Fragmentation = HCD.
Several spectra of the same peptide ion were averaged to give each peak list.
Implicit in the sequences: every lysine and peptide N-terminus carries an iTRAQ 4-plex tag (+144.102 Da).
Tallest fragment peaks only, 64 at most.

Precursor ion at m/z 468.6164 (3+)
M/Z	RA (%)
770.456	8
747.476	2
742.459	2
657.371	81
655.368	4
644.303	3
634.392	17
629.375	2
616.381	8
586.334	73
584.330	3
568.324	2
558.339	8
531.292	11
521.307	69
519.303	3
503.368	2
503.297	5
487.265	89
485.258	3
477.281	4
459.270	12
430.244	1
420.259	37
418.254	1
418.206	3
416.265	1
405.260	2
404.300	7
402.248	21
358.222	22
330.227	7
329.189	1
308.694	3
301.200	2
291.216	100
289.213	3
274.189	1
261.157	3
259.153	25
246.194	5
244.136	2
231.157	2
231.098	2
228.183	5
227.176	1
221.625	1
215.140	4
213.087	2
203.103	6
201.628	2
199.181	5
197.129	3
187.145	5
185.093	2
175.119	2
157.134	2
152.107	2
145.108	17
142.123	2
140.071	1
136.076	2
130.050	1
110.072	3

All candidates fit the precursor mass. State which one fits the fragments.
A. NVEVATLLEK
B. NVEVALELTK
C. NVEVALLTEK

Option C: NVEVALLTEK. b and y ions matched: 8 for A, 9 for B and 12 for C.

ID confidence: confident
Fragment matches: 291.216 y1, 420.259 y2, 521.307 y3, 261.157 y3(2+), 634.392 y4, 747.476 y5, 259.153 b1, 358.222 b2, 487.265 b3, 586.334 b4, 657.371 b5, 770.456 b6, 274.189 y1-NH3, 402.248 y2-H2O, 201.628 y2-H2O(2+), 503.297 y3-H2O, 616.381 y4-H2O, 308.694 y4-H2O(2+), 568.324 b4-H2O, 231.157 a1, 330.227 a2, 459.270 a3, 558.339 a4, 629.375 a5, 742.459 a6, 187.145 internal-LT-CO, 197.129 internal-LT-H2O, 199.181 internal-LL-CO, 203.103 internal-TE-CO, 213.087 internal-TE-H2O, 215.140 internal-LT, 227.176 internal-LL, 231.098 internal-TE, 145.108 whole tag